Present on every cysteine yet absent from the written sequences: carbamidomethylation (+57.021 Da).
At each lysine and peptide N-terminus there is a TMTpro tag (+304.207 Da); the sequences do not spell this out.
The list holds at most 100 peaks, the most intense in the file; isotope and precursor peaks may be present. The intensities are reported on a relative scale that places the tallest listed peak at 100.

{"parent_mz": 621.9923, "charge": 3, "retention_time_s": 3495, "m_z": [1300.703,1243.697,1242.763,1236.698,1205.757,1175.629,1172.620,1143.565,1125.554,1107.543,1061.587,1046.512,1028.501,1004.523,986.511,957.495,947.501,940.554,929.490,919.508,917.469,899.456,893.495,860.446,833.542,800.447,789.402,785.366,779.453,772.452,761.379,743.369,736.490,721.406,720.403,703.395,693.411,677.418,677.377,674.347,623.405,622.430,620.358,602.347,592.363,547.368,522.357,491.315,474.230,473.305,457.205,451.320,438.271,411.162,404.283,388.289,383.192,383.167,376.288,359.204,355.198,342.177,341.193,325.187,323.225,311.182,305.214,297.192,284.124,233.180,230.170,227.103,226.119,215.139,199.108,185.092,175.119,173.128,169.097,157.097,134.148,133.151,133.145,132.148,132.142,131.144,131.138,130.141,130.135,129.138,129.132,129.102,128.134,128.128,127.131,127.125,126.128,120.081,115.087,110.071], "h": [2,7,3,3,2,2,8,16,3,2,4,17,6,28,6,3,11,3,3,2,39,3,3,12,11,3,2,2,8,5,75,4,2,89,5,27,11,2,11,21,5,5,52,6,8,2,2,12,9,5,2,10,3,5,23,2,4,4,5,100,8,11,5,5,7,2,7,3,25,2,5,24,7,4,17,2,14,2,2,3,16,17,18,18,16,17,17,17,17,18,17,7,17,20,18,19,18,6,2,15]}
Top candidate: VSETPEGVSSLDPSR [99%]
Monoisotopic mass: 1862.9546 Da
Error: +0.2 ppm
Explained intensity: 84%
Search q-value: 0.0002
Source protein: Cadherin EGF LAG seven-pass G-type receptor 2 (Celsr2, Q9QYP2)
Protein's organism: Rattus norvegicus
Precursor neutral mass: 1862.955 Da
Stretches of unproven order: S10-L11, P13-S14
Peak labels: 175.12 [y1 +R], 359.20 [y3 +PS], 474.23 [y4 +D], 674.35 [y6 +SL], 761.38 [y7 +S], 860.45 [y8 +V], 917.47 [y9 +G], 1046.51 [y10 +E], 1143.57 [y11 +P], 404.28 [b1 +V], 491.32 [b2 +S], 620.36 [b3 +E], 721.41 [b4 +T], 947.50 [b6 +PE], 1004.52 [b7 +G], 341.19 [y3-H2O], 342.18 [y3-NH3], 457.21 [y4-NH3], 743.37 [y7-H2O], 899.46 [y9-H2O], 1028.50 [y10-H2O], 1125.55 [y11-H2O], 473.31 [b2-H2O], 602.35 [b3-H2O], 703.40 [b4-H2O], 800.45 [b5-H2O], 929.49 [b6-H2O], 986.51 [b7-H2O], 1172.62 [b9-H2O], 376.29 [a1], 592.36 [a3], 693.41 [a4], 919.51 [a6], 129.10 [int(GV-CO)], 157.10 [int(GV)], 185.09 [int(PS)], 199.11 [int(TP)], 227.10 [int(PE)], 284.12 [int(PEG)], 383.19 [int(PEGV)], 305.21 [cleaved tag], 126.13 [reporter ion], 127.13 [reporter ion], 127.13 [reporter ion], 128.13 [reporter ion], 128.13 [reporter ion], 129.13 [reporter ion], 129.14 [reporter ion], 130.14 [reporter ion], 130.14 [reporter ion], 131.14 [reporter ion], 131.14 [reporter ion], 132.14 [reporter ion], 132.15 [reporter ion], 133.15 [reporter ion], 133.15 [reporter ion], 134.15 [reporter ion]

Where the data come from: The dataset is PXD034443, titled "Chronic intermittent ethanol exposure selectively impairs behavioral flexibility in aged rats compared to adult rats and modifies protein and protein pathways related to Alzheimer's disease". The sample is from Rattus norvegicus. Conditions of this sample: material: hippocampus; time: young adult (8 weeks old at start); tmt mix: ethanol gavage and water gavage rats; fraction: 12. Cleavage enzyme: trypsin. The mass spectrometer used for acquisition was Q Exactive HF.